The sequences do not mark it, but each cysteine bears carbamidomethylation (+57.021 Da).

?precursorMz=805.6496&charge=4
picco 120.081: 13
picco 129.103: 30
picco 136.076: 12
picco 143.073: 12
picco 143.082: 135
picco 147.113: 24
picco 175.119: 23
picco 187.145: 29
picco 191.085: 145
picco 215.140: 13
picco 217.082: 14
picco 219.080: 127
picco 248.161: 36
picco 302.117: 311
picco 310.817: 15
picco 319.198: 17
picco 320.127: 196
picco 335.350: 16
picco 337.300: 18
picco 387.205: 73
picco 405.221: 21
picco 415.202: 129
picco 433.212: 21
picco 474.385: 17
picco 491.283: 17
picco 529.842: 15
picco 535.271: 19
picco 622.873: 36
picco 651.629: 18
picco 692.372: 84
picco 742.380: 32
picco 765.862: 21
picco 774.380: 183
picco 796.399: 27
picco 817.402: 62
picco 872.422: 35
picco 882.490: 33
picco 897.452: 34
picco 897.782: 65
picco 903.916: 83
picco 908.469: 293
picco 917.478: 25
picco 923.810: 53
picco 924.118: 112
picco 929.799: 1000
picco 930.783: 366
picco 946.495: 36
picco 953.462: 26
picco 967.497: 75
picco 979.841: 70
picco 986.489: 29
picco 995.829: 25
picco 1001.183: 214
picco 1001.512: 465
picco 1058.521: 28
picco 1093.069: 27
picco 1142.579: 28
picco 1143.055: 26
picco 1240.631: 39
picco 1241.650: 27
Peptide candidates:
1. SMTLPSYRPAPLVSGDLRENM[+15.9949]APANSEATK | 99%
Elemental formula: C136H223N39O47S2; Calculated mass: 3218.5700 Da; Share of listed intensity explained: 67%; Bonds covered: 15 of 29; Organism: Homo sapiens
Fragment matches: 129.10: y1-H2O+; 136.08: imm(Y); 147.11: y1+; 187.15: TL-CO internal; 191.09: a2+; 215.14: TL internal; 217.08: SE internal; 219.08: b2+; 248.16: y2+; 302.12: b3-H2O+; 319.20: y3+; 320.13: b3+; 415.20: b4-H2O+; 433.21: b4+; 535.27: y5+; 742.38: b14-NH3++; 765.86: y14-NH3++; 774.38: y14++; 817.40: y8+; 897.45: y25+++; 897.78: y25+++ M+1; 903.92: y17++; 929.80: y26+++; 953.46: y18++; 967.50: y27+++; 1001.18: y28+++; 1001.51: y28+++ M+1; 1058.52: y20++; 1093.07: b20++; 1142.58: y22++

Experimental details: Species sampled: Homo sapiens. Protein cleavage by trypsin. The peptide ions were fragmented by HCD.